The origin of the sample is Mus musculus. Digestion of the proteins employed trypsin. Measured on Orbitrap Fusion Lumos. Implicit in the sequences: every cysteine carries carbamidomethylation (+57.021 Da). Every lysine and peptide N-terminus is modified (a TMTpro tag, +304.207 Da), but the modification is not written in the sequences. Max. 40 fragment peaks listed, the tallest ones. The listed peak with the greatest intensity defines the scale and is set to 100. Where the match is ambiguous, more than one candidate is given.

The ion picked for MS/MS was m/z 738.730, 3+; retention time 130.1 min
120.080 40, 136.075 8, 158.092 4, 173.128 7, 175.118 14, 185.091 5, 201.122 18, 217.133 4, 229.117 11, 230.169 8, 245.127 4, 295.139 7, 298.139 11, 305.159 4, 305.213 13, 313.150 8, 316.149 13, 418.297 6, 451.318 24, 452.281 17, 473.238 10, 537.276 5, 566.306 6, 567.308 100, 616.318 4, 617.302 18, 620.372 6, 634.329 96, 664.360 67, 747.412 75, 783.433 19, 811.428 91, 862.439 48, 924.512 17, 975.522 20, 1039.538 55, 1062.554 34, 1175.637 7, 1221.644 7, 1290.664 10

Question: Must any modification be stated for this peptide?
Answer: No, nothing to report.

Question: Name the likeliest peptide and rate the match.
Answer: FDPFLDLSLDIPSQFR
Est. probability: 99%
Other candidates: n/a

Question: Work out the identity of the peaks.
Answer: 120.08 is F immonium, 158.09 is y1-NH3+, 173.13 is LS-CO internal, 175.12 is y1+, 185.09 is PS internal, 201.12 is LS internal, 217.13 is PF-CO internal, 229.12 is LD internal, 245.13 is PF internal, 295.14 is PSQ-H2O internal, 298.14 is DLS-H2O internal, 305.16 is y2-NH3+, 305.21 is tag ion, 313.15 is PSQ internal, 316.15 is DLS internal, 452.28 is b1+, 473.24 is DPFL internal, 537.28 is y4+, 567.31 is b2+, 616.32 is y5-H2O+, 617.30 is y5-NH3+, 634.33 is y5+, 664.36 is b3+, 747.41 is y6+, 783.43 is a4+, 811.43 is b4+, 862.44 is y7+, 924.51 is b5+, 975.52 is y8+, 1039.54 is b6+, 1062.55 is y9+, 1175.64 is y10+, 1221.64 is b8-H2O+, 1290.66 is y11+

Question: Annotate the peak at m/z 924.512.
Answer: The identity of the m/z 924.512 peak is b5+: the first 5 residues (FDPFL), charge 1+.

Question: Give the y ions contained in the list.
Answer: y1, y4, y5, y6, y7, y8, y9, y10 and y11.

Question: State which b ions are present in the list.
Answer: b1, b2, b3, b4, b5 and b6.